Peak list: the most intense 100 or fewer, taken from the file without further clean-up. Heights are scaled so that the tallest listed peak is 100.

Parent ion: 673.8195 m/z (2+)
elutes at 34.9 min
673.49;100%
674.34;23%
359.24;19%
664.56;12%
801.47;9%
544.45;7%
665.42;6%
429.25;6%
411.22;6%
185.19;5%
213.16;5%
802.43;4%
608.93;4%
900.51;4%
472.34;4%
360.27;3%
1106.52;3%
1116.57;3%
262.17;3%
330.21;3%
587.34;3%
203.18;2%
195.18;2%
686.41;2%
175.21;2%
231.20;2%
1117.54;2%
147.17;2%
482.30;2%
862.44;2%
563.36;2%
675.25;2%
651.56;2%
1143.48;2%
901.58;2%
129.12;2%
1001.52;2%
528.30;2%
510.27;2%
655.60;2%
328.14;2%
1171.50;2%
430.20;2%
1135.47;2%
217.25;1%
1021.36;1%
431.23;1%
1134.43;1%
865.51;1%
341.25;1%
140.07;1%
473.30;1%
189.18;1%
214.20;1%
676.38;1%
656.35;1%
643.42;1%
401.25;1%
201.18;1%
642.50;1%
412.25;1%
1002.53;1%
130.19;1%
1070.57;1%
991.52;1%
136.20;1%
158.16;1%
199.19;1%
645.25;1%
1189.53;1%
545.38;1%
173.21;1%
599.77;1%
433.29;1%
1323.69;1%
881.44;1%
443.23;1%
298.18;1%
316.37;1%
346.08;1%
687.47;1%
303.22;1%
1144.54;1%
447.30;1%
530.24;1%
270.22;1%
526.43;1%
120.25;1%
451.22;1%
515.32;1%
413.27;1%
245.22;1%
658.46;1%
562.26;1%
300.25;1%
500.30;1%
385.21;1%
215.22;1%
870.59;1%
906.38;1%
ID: ETDTVDVDIPDK, 0.99
Monoisotopic mass: 1345.6249 Da
Error: -0.3 ppm
Explained intensity: 31%
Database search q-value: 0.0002
Protein match: ATP-binding cassette sub-family C member 6 (ABCC6, O95255)
Protein positions: 1051-1062
Organism: Homo sapiens
Residues the ladder does not order: E1-T2
Matched peaks: [(359.24, "y3"), (664.56, "precursor-H2O++"), (801.47, "y7"), (429.25, "b4-H2O"), (213.16, "b2-H2O"), (802.43, "y7 M+1"), (900.51, "y8"), (472.34, "y4"), (360.27, "y3 M+1"), (1116.57, "y10"), (262.17, "y2"), (587.34, "y5"), (203.18, "a2"), (686.41, "y6"), (231.20, "b2"), (1117.54, "y10 M+1"), (147.17, "y1"), (901.58, "y8 M+1"), (129.12, "y1-H2O"), (1001.52, "y9"), (528.30, "b5-H2O"), (328.14, "b3-H2O"), (430.20, "b4-H2O M+1"), (341.25, "y3-H2O"), (473.30, "y4 M+1"), (401.25, "y7++"), (1002.53, "y9 M+1"), (346.08, "b3"), (687.47, "y6 M+1"), (447.30, "b4"), (245.22, "y2-NH3")]

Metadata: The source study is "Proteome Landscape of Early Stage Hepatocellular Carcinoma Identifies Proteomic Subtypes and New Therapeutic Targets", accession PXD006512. Taxon: Homo sapiens. Protein cleavage by trypsin. MS instrument: Orbitrap Fusion | fragmentation: HCD. Fragment tolerance: 0.5 m/z.